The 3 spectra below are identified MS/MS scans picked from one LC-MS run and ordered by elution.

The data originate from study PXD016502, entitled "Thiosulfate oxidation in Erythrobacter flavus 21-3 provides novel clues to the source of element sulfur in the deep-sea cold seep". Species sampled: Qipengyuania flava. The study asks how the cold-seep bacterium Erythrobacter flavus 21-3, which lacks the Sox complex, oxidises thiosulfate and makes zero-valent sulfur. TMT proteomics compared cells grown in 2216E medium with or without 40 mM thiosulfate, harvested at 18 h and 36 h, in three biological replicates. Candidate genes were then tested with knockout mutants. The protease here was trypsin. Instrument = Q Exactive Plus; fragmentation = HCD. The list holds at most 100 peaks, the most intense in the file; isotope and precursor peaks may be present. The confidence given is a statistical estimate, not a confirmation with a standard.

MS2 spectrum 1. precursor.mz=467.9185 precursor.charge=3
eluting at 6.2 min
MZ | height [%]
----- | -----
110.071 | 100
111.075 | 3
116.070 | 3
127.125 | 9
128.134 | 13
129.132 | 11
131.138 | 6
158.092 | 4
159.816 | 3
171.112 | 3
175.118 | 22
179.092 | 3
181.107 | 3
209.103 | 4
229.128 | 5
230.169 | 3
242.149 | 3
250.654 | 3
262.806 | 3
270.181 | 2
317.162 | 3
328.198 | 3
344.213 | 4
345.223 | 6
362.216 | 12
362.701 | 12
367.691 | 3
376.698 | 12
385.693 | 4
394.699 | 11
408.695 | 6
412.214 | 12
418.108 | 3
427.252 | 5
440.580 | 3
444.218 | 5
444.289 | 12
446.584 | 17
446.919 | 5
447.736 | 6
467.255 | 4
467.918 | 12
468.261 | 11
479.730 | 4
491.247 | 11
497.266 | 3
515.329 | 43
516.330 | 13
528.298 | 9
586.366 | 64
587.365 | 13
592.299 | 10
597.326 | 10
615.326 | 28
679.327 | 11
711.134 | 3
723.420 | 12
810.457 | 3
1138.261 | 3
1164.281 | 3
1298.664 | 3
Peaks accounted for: 175.118 is y1; 345.223 is y3; 444.289 is y4; 515.329 is y5; 586.366 is y6; 723.420 is y7; 362.216 is y7++; 810.457 is y8; 344.213 is b2; 491.247 is b3; 592.299 is b4; 679.327 is b5; 408.695 is b6++; 444.218 is b7++; 479.730 is b8++; 158.092 is y1-NH3; 229.128 is y2-NH3; 328.198 is y3-NH3; 427.252 is b3-CH4SO; 528.298 is b4-CH4SO; 615.326 is b5-CH4SO; 446.584 is p-CH4SO+++; 467.918 is p+++; 171.112 is int. AV; 181.107 is int. HA-CO; 209.103 is int. HA; 242.149 is int. AAV; 270.181 is int. AVV; 110.071 is immonium H; 230.169 is tag ion; 127.125 is reporter; 128.134 is reporter; 129.132 is reporter; 131.138 is reporter; 111.075 is immonium H isotope; 446.919 is p-CH4SO+++ isotope; 516.330 is y5 isotope; 587.365 is y6 isotope
Leading candidate: (+229.16)-GGM(+15.99)TSHAAVVAR 99%

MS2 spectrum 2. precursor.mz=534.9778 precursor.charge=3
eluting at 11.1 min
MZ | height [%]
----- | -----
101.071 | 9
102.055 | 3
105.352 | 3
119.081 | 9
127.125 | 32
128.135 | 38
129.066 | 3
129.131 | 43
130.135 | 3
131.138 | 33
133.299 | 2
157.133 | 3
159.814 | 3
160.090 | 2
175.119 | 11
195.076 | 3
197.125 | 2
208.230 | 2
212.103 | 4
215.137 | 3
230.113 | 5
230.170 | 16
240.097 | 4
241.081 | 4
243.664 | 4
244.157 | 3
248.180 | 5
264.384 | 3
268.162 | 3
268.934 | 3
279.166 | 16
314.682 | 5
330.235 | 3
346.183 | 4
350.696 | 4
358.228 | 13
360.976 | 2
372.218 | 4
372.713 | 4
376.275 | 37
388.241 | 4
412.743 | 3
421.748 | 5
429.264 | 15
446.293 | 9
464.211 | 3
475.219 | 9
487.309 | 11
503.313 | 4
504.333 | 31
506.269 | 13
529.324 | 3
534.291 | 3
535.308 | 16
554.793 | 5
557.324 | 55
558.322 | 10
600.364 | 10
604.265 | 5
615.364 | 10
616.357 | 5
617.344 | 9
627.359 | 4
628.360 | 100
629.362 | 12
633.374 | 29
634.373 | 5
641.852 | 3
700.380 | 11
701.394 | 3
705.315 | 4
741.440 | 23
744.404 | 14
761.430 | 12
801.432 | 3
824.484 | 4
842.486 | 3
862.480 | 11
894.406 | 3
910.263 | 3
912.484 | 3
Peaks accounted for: 376.275 is y1; 504.333 is y2; 633.374 is y3; 761.430 is y4; 862.480 is y5; 358.228 is b1; 429.264 is b2; 557.324 is b3; 628.360 is b4; 741.440 is b5; 842.486 is b6; 487.309 is y2-NH3; 244.157 is y2-NH3++; 615.364 is y3-H2O; 744.404 is y4-NH3; 372.218 is y4-H2O++; 824.484 is b6-H2O; 330.235 is a1; 529.324 is a3; 600.364 is a4; 212.103 is int. TQ-H2O; 215.137 is int. IT; 230.113 is int. TQ; 101.071 is immonium Q; 102.055 is immonium E; 230.170 is tag ion; 127.125 is reporter; 128.135 is reporter; 129.131 is reporter; 130.135 is reporter; 131.138 is reporter; 629.362 is b4 isotope; 634.373 is y3 isotope
Leading candidate: (+229.16)-QAQAITQEQK(+229.16) 99%

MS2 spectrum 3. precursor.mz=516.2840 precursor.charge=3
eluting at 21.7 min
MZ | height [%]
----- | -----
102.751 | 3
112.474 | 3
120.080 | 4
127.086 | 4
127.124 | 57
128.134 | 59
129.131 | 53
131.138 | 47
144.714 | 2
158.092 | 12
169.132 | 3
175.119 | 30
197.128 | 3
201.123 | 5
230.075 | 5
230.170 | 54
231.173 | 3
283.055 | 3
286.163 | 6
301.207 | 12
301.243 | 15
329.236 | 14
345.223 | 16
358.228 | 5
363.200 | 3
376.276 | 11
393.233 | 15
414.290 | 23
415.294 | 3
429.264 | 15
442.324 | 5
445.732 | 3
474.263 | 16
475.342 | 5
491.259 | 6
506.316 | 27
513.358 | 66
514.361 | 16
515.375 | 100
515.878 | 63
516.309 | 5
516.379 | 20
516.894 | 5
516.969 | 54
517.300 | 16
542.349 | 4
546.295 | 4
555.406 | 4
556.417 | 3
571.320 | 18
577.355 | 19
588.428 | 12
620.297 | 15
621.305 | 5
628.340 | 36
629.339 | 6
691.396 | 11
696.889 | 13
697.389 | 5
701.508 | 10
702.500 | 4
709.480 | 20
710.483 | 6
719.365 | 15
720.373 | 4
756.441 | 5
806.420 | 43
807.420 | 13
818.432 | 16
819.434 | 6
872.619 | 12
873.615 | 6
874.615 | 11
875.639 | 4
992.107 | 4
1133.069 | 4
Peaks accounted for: 175.119 is y1; 345.223 is y3; 474.263 is y4; 571.320 is y5; 286.163 is y5++; 628.340 is y6; 393.233 is b1; 506.316 is b2; 577.355 is b3; 691.396 is b4; 806.420 is b5; 158.092 is y1-NH3; 230.170 is tag ion; 127.124 is reporter; 128.134 is reporter; 129.131 is reporter; 131.138 is reporter; 231.173 is tag ion isotope; 629.339 is y6 isotope; 807.420 is b5 isotope
Leading candidate: (+229.16)-YLANDLGPEGIR 99%